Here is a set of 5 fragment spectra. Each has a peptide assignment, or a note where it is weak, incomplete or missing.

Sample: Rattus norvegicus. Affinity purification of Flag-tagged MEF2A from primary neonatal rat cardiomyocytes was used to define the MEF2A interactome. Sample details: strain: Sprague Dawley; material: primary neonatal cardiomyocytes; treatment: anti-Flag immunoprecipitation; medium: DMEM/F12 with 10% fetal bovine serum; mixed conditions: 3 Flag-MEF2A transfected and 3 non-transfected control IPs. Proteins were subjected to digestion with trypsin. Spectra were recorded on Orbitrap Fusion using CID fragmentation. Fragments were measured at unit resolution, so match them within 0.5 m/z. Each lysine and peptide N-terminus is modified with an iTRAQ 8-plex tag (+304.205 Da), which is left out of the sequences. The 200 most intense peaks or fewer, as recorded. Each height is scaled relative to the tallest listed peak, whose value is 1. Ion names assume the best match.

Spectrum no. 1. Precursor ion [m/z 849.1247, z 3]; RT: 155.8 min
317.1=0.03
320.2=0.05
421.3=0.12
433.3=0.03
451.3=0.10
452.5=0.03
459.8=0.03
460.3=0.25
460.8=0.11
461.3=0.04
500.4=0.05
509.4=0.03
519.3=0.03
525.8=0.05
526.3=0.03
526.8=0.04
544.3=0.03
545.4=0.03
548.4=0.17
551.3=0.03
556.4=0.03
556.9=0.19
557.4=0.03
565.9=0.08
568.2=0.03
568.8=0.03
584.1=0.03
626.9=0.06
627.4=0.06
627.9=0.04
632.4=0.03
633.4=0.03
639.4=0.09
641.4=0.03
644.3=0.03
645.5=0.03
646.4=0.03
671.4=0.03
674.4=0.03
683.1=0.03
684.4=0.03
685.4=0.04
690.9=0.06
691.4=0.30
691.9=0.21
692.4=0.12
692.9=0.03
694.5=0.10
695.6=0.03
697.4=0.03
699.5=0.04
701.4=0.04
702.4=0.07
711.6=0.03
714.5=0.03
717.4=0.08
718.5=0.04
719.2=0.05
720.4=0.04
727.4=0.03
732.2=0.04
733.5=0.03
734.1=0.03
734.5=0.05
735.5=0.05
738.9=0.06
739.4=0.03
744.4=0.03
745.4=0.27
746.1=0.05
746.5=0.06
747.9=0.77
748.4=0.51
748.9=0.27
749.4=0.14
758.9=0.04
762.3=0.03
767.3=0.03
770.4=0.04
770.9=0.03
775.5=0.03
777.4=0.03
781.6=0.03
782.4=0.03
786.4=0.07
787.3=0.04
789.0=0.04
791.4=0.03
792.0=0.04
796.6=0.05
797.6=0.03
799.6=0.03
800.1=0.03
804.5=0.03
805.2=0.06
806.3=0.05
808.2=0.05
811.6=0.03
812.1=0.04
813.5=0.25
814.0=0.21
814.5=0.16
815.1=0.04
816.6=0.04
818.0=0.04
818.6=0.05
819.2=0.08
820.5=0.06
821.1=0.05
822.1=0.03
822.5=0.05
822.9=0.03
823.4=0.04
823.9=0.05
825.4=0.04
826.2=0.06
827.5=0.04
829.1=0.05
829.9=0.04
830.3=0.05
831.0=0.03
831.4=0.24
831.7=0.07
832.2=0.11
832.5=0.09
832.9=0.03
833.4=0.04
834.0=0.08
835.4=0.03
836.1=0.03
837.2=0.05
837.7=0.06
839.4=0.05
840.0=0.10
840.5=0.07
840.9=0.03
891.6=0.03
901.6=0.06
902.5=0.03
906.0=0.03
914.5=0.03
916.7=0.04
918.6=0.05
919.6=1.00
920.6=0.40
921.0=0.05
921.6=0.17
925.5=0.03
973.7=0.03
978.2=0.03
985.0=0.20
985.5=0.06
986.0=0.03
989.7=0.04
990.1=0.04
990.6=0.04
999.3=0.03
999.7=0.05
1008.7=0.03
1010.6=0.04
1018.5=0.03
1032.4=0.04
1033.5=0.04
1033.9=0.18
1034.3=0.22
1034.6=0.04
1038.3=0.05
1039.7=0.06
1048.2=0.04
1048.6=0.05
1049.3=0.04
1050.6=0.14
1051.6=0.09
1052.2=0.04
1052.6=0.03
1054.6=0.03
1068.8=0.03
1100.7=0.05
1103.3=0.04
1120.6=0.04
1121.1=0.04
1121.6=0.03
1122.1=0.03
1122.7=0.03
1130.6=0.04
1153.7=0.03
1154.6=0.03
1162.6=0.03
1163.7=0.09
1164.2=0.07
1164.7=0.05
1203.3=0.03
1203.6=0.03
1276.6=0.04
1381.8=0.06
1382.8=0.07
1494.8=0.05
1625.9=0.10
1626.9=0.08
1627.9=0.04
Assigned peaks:
451.3: y1 +K
694.5: y3 +N[Deamidated]Q
822.5: y4 +Q
1050.6: y6 +MP
1163.7: y7 +I
519.3: b2 +TI
820.5: b4 +DW
1153.7: b7 +VSF
1381.8: b9 +VE
691.4: b9²⁺
1494.8: b10 +I
747.9: b10²⁺
460.3: y5²⁺ or b5²⁺
813.5: y11²⁺ or b11²⁺
919.6: y5 or b5
1625.9: y11 or b11
452.5: y1 13C
695.6: y3 13C
1051.6: y6 13C
1154.6: b7 13C
1382.8: b9 13C
Top hit: TIDWVSFVEIMPQN[Deamidated]QK selected as M+1 [unlikely]; alternatively TIDWVSFVEIMPQ[Deamidated]NQ[Deamidated]K [unlikely]; alternatively TIDWVSFVEIMPQ[Deamidated]N[Deamidated]QK [unlikely]

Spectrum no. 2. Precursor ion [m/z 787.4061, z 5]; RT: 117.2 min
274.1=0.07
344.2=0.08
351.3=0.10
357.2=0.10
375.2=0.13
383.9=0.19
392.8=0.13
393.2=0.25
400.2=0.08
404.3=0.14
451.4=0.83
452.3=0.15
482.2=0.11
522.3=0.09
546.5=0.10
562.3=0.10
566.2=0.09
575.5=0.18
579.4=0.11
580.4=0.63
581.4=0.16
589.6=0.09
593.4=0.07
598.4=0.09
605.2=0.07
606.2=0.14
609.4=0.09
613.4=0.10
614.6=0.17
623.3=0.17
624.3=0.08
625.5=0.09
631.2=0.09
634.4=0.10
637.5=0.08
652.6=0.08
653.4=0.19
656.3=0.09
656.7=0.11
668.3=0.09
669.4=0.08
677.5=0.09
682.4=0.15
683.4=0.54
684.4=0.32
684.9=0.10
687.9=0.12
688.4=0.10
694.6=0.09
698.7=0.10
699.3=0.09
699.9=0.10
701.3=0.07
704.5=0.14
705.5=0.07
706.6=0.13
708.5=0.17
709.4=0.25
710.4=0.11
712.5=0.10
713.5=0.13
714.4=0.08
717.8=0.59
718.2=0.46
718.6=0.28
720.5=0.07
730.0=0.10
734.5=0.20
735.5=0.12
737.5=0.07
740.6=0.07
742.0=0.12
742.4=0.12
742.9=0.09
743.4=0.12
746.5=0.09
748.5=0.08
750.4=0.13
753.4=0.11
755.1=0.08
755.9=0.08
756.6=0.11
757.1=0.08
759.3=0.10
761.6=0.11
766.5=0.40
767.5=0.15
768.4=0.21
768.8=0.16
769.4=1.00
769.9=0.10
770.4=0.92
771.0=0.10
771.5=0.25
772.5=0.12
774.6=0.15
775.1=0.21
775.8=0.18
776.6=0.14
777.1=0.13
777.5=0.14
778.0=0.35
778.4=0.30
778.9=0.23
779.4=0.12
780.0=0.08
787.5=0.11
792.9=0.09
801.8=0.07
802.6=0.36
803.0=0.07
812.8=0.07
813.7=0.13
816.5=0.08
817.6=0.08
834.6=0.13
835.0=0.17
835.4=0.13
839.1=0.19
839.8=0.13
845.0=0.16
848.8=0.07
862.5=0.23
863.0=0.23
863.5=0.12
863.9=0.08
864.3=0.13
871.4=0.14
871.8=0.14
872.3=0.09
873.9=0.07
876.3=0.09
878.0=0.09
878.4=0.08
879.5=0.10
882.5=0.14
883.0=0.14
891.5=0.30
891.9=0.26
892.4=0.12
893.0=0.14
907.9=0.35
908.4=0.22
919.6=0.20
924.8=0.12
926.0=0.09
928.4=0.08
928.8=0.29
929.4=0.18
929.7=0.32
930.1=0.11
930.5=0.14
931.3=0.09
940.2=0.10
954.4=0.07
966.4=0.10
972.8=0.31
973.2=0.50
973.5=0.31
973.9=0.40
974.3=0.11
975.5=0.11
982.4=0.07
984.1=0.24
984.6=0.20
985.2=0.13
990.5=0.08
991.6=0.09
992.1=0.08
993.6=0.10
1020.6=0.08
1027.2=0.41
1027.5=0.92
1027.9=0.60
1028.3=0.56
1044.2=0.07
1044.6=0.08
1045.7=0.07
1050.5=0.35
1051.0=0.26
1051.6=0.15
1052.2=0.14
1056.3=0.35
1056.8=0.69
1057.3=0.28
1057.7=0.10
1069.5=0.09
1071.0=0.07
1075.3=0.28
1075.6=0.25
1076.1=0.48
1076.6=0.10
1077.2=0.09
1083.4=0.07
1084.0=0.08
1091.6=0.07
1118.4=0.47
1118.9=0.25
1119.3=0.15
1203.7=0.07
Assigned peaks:
451.4: y1 +K
580.4: y2 +E
709.4: y3 +E
766.5: y4 +G
891.5: y13²⁺
1050.5: y25³⁺
404.3: b1 +V
614.6: b3 +PL
713.5: b4 +V
1076.1: b17²⁺
973.2: b24³⁺
1027.5: b25³⁺ +Y
1118.4: b28³⁺ +SGE
452.3: y1 13C
581.4: y2 13C
710.4: y3 13C
767.5: y4 13C
Top hit: VPLVAPEDLRDDVIENAPTAHTEEYSGEEK selected as M+1 [confident]

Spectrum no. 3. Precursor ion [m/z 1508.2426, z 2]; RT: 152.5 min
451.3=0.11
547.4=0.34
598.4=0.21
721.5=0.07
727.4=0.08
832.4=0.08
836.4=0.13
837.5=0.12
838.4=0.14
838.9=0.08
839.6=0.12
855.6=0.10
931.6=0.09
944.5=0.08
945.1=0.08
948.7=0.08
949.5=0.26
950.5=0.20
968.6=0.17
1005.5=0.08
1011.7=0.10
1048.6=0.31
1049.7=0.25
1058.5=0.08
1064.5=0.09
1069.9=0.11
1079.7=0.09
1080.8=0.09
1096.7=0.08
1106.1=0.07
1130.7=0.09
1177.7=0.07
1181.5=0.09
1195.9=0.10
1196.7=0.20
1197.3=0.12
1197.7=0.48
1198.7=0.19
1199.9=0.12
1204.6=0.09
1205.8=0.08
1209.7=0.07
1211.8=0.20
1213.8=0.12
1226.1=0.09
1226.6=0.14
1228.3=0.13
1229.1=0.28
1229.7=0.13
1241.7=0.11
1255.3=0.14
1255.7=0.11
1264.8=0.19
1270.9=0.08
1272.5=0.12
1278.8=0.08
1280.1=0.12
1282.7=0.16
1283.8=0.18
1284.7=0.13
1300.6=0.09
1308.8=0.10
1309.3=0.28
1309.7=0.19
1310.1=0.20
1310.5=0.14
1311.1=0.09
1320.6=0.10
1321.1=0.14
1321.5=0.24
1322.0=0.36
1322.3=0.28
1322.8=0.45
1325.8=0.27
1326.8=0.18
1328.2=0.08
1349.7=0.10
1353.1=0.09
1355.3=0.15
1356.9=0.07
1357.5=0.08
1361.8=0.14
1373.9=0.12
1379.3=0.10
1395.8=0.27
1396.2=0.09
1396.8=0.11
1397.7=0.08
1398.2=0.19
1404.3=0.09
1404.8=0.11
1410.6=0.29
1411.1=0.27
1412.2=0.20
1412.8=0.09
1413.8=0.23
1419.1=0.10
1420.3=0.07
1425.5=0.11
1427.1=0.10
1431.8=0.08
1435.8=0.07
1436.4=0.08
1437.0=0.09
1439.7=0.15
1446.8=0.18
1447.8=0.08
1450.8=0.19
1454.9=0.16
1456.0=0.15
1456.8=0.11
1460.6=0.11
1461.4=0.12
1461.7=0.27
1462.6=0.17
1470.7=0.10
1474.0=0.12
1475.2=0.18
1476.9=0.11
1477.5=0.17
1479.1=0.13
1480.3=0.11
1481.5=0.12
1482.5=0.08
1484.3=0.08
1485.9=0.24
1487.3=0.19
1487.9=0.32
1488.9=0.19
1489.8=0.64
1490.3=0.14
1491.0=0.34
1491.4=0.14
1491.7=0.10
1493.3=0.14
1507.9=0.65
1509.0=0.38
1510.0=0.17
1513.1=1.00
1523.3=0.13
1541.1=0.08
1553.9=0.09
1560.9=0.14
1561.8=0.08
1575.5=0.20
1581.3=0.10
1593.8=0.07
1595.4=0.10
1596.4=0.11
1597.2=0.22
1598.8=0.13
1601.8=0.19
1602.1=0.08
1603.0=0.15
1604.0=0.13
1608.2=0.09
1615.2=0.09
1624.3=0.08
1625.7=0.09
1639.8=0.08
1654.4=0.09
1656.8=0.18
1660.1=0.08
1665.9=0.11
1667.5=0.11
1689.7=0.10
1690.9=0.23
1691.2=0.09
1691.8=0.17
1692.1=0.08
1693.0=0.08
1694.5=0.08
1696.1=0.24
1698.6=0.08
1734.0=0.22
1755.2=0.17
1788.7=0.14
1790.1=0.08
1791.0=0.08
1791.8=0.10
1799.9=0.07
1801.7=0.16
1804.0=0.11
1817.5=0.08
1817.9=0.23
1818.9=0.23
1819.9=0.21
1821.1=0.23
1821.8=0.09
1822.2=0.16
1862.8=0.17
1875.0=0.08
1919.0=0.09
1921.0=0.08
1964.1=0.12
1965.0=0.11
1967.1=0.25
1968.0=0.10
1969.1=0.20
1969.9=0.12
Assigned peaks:
451.3: y1 +K
598.4: y2 +F
855.6: y4 +QE
968.6: y5 +I
1096.7: y6 +Q
1197.7: y7 +T
1325.8: y8 +Q
1454.9: y9 +E
1967.1: y13
547.4: b2 +LE
949.5: b7
1048.6: b8 +V
1282.7: b10 +FS
1413.8: b11 +M
1560.9: b12 +F
1817.9: b14 +EQ
1919.0: b15 +T
1079.7: y6-NH3
931.6: b7-H2O
1177.7: b9-H2O
1395.8: b11-H2O
1799.9: b14-H2O
950.5: b7 13C
1049.7: b8 13C
1198.7: y7 13C
1326.8: y8 13C
1456.0: y9 13C
1561.8: b12 13C
1818.9: b14 13C
1968.0: y13 13C
Top hit: LEGGSSNVFSMFEQTQIQEFK selected as M+1 [possible]; alternatively LEGGSSNVFSMFEQTQ[Deamidated]IQEFK [unlikely]; alternatively LEGGSSNVFSMFEQ[Deamidated]TQIQEFK [unlikely]; alternatively LEGGSSN[Deamidated]VFSMFEQTQIQEFK [unlikely]

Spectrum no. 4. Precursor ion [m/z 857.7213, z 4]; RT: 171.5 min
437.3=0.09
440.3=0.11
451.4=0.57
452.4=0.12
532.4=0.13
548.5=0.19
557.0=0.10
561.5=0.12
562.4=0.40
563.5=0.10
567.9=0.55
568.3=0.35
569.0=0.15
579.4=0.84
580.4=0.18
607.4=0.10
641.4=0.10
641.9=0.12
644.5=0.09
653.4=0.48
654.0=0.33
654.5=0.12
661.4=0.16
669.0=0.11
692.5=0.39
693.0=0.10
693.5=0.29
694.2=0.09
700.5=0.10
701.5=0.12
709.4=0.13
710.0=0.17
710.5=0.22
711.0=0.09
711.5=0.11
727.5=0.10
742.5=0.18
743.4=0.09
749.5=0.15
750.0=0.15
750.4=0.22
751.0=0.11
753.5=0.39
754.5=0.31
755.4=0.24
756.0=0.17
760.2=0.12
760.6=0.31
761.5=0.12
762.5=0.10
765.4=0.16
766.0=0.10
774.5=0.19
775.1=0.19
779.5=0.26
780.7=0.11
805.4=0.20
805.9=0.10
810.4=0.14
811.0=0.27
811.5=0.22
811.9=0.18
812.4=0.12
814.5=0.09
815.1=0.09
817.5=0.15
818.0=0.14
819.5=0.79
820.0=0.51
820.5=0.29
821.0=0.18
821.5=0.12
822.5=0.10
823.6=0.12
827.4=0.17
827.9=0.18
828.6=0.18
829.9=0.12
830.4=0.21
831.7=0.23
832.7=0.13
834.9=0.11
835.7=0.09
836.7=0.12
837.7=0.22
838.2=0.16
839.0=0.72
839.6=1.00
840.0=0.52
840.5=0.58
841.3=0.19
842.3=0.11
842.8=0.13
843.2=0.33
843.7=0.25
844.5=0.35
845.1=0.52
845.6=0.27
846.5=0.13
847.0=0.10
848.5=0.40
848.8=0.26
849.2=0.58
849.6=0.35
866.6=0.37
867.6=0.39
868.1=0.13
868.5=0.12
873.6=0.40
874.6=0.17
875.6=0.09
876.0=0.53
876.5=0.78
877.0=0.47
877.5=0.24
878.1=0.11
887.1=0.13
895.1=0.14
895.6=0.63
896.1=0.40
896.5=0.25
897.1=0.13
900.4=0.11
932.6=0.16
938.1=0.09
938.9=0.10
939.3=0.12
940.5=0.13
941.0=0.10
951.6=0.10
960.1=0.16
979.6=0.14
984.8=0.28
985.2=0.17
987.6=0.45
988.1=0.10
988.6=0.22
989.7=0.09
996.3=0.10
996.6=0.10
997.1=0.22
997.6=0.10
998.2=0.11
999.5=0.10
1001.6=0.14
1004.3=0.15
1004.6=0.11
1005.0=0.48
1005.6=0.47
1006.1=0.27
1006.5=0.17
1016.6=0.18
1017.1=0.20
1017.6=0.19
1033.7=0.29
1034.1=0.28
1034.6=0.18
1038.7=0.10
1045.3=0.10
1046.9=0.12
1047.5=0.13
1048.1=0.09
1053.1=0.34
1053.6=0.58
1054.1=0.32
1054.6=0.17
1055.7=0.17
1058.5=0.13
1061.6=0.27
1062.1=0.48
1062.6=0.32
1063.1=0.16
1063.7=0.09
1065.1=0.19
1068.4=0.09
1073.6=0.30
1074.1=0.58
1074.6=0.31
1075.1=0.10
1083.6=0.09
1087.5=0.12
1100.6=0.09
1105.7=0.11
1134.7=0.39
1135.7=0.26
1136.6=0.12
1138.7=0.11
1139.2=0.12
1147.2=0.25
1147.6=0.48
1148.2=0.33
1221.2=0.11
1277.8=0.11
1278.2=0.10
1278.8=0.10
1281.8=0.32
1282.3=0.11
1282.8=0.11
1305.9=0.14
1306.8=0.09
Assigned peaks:
451.4: y1 +K
579.4: y2 +Q
692.5: y3 +L
779.5: y4 +S
866.6: y5 +S
979.6: y6 +I
1305.9: y9 +PTQ
839.0: y12²⁺ +EEL
895.6: y13²⁺ +I
1073.6: y16²⁺ +NNQ
532.4: b2 +NL
661.4: b3 +E
760.6: b4 +V
873.6: b5 +L
987.6: b6 +N
1134.7: b7 +F
876.0: b12²⁺
1005.0: b14²⁺ +EE
452.4: y1 13C
580.4: y2 13C
761.5: b4 13C
780.7: y4 13C
874.6: b5 13C
1135.7: b7 13C
1306.8: y9 13C
Top hit: NLEVLNFFNNQIEELPTQISSLQK selected as M+1 [likely]

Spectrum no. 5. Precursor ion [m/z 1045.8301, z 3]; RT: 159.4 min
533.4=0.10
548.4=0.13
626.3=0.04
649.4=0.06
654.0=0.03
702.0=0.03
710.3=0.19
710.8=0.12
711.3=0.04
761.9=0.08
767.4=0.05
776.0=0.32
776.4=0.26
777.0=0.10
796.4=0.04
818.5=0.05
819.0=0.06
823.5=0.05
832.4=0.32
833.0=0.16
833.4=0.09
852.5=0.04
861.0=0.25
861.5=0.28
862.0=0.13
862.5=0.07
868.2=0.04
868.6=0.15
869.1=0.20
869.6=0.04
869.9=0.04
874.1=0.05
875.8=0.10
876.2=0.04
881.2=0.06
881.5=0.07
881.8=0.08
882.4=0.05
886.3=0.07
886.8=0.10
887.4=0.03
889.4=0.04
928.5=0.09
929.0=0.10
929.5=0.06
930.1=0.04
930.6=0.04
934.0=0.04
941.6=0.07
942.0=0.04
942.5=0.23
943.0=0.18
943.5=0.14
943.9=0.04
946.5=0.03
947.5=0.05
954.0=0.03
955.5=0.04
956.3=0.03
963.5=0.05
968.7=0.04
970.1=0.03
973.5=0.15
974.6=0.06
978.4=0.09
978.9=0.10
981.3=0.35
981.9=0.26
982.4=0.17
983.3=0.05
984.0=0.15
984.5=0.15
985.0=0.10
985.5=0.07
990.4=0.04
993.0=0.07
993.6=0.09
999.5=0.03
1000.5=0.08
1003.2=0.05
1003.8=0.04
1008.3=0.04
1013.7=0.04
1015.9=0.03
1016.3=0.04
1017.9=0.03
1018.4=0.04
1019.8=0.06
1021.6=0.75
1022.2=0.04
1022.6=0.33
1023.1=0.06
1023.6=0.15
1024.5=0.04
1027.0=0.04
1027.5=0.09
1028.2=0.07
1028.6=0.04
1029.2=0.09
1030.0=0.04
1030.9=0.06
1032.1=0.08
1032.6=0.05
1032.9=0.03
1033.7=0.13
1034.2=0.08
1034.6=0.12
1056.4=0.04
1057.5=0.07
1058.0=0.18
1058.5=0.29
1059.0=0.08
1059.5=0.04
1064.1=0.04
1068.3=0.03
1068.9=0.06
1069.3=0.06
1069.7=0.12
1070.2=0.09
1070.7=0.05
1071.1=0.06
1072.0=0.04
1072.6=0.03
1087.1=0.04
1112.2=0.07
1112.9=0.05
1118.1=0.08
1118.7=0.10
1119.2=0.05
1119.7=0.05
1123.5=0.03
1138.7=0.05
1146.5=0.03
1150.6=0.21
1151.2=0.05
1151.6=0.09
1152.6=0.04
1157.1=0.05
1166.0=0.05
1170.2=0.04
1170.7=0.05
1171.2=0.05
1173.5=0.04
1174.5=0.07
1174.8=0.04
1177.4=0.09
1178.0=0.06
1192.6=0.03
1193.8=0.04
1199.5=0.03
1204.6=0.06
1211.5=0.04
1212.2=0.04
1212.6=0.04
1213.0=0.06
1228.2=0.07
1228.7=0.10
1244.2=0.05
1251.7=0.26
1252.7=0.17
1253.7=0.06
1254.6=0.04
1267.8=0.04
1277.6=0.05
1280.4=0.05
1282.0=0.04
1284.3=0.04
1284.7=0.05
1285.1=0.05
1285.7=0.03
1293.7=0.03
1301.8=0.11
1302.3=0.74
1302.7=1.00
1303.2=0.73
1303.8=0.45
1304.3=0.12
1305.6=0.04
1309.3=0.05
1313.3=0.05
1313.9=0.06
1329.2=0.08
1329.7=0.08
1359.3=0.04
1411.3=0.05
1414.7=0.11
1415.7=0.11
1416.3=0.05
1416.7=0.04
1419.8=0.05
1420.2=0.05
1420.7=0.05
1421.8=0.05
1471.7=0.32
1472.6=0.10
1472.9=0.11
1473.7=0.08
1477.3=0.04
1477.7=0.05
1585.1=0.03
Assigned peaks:
548.4: y4
649.4: y5 +T
796.4: y6 +F
1021.6: y8 +PQ
1150.6: y9 +E
1251.7: y10 +T
1414.7: y11 +Y
1471.7: y12 +G
1302.3: y21²⁺
533.4: b2 +LD
1204.6: b7
1305.6: b8 +T
1420.7: b9 +N[Deamidated]
710.8: b9²⁺
776.4: b10²⁺ +M
833.0: b11²⁺ +L
861.5: b12²⁺ +G
943.0: b13²⁺ +Y
993.6: b14²⁺ +T
1058.0: b15²⁺ +E
1415.7: b21²⁺
984.5: b14-H2O²⁺
1252.7: y10 13C
1421.8: b9 13C
1472.6: y12 13C
Top hit: LDWSHNFTN[Deamidated]MLGYTEPQFTELMR [possible]; alternatively LDWSHN[Deamidated]FTNMLGYTEPQFTELMR [unlikely]; alternatively LDWSHNFTNMLGYTEPQFTELMR selected as M+1 [unlikely]